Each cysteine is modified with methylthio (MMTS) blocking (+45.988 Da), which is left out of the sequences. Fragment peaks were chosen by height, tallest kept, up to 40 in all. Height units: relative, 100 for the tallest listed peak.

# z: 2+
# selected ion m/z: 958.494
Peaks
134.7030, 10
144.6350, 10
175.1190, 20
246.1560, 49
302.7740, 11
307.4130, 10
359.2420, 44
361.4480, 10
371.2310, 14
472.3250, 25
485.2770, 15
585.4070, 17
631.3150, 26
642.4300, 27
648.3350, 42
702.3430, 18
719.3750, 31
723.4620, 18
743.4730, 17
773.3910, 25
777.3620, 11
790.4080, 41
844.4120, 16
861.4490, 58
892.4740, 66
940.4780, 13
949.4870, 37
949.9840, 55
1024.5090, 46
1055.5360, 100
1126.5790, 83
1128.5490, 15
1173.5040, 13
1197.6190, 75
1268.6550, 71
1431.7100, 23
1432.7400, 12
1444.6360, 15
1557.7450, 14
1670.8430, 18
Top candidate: VGLTNYAAAYCTGLLLAR (confidence 0.99)
Modifications: only the fixed ones | Formula: C85H138N22O24S2 | Theoretical neutral mass: 1914.9696 Da | Matched intensity: 89% | Backbone bonds with an ion: 14 of 17 | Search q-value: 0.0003 | Protein's organism: Homo sapiens
Peaks accounted for:
  175.1190 y1
  246.1560 y2
  359.2420 y3
  371.2310 b4
  472.3250 y4
  485.2770 b5
  585.4070 y5
  631.3150 b6-NH3
  642.4300 y6
  648.3350 b6
  702.3430 b7-NH3
  719.3750 b7
  743.4730 y7
  773.3910 y14++
  790.4080 b8
  844.4120 b9-NH3
  861.4490 b9
  892.4740 y8
  949.4870 parent-H2O++
  949.9840 parent-NH3++
  1024.5090 b10
  1055.5360 y9
  1126.5790 y10
  1173.5040 b11
  1197.6190 y11
  1268.6550 y12
  1431.7100 y13
  1557.7450 b15
  1670.8430 b16

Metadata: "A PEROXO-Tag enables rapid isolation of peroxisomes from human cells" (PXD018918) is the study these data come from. Sample organism: Homo sapiens. Sample details: strain: HEK293T; material: whole-cell lysate; extract: none (whole-cell digest); pool: Control-PEROXO and HA-PEROXO cells combined, high pH fractionated. Proteins were proteolysed with trypsin. Mass spectrometer used: Q Exactive HF-X.